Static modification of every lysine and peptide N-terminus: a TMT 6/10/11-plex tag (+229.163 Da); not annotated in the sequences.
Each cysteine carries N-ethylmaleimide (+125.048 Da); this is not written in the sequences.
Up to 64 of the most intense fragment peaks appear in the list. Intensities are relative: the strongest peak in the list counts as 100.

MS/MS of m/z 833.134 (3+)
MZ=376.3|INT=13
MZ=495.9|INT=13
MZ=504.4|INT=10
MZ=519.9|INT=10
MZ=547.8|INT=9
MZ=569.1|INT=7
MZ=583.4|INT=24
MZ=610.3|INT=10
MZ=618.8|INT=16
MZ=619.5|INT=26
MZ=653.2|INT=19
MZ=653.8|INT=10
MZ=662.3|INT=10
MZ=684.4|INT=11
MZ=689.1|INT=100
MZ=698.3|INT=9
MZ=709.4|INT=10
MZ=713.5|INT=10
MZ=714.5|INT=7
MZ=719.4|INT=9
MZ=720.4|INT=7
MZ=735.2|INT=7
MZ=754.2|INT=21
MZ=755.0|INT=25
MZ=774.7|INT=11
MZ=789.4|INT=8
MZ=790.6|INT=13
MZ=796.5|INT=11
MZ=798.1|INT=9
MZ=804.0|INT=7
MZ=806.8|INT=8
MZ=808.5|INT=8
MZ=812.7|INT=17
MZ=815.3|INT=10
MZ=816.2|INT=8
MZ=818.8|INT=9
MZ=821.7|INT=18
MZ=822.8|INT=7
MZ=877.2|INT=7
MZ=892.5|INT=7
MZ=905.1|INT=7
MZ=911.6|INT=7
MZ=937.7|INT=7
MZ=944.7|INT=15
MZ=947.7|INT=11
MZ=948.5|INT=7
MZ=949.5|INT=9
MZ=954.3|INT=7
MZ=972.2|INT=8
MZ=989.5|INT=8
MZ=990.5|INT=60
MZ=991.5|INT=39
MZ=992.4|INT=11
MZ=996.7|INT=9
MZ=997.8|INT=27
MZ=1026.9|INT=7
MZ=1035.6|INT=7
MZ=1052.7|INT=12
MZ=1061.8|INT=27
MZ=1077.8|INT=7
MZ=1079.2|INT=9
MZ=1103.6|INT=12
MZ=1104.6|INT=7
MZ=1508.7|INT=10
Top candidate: ISLGLPVGAVIN(+0.98)CADNTGAK 0.25 or ISLGLPVGAVINCADN(+0.98)TGAK 0.15
Localization is not certain.
Observed mass: 2496.380 Da
Ion assignments (top candidate):
y1: 376.3
y3: 504.4
b10++: 569.1
b5: 713.5
y5: 719.4
y16++: 949.5
b17++: 997.8
b19-H2O++: 1052.7
b19++: 1061.8

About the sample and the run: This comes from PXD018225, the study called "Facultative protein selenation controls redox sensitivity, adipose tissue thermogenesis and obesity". Material from Mus musculus was analysed. The digesting enzyme was trypsin. Fragmentation: CID; instrument: LTQ Orbitrap Velos. Expect fragment mass errors of up to 0.5 m/z.